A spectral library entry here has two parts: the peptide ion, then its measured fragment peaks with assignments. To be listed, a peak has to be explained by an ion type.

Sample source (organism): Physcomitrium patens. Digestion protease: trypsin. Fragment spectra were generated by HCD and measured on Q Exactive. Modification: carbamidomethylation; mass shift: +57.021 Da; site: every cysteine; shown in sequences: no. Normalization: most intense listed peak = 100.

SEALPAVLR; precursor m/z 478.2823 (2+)
m/z = 175.118; abundance = 11; ion = y1 | m/z = 189.087; abundance = 33; ion = a2 | m/z = 217.082; abundance = 66; ion = b2 | m/z = 268.165; abundance = 5; ion = internal-PAV
m/z = 278.184; abundance = 15; ion = y5²⁺ | m/z = 288.119; abundance = 67; ion = b3 | m/z = 381.247; abundance = 3; ion = internal-LPAV | m/z = 555.361; abundance = 100; ion = y5
m/z = 668.446; abundance = 10; ion = y6 | m/z = 739.484; abundance = 28; ion = y7
Conf.: 98%